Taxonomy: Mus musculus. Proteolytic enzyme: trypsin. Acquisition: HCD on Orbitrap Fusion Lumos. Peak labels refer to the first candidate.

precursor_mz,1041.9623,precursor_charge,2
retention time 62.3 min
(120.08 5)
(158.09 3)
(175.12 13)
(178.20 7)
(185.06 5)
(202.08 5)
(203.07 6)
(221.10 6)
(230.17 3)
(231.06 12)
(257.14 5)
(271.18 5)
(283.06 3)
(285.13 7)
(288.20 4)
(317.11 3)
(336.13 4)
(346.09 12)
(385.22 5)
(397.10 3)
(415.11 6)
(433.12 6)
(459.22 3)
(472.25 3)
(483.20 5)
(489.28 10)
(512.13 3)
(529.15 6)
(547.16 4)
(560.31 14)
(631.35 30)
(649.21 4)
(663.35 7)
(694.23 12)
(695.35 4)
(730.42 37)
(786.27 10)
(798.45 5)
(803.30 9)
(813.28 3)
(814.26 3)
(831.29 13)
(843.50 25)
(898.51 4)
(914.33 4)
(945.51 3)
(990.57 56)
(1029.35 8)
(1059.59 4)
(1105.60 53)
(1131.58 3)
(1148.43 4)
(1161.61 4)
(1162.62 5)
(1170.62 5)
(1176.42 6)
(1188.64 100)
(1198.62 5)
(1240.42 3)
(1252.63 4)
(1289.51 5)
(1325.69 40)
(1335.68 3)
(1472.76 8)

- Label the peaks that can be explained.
  175.12: y1, 288.20: y2, 489.28: y4, 560.31: y5, 631.35: y6, 730.42: y7, 843.50: y8, 990.57: y9, 1105.60: y10, 1252.63: y11, 695.35: y12^2, 231.06: b2, 346.09: b3, 433.12: b4, 547.16: b5, 694.23: b6, 831.29: b7, 1240.42: b10, 158.09: y1-NH3, 271.18: y2-NH3, 385.22: y3-NH3, 472.25: y4-NH3, 1188.64: y11-CH4SO, 1325.69: y12-CH4SO, 663.35: y12-CH4SO^2, 1472.76: y13-CH4SO, 415.11: b4-H2O, 529.15: b5-H2O, 813.28: b7-H2O, 814.26: b7-NH3, 914.33: b8-CH4SO, 1029.35: b9-CH4SO, 1176.42: b10-CH4SO, 1289.51: b11-CH4SO, 203.07: a2, 803.30: a7, 202.08: internal SN, 257.14: internal FH-CO, 285.13: internal FH, 317.11: internal DSN, 120.08: imm F

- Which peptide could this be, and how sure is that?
  DDDSNFHM(+15.99)DFIVAASNLR
Assignment confidence: 99%
Alternatives: nothing close

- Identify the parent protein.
  Ubiquitin-like modifier-activating enzyme 1 Y (Uba1y, P31254), residues 852 to 869 (not unique: other genes encoding it, 1).

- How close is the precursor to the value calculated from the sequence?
  The error is -0.6 ppm, given a calculated m/z of 1041.9629.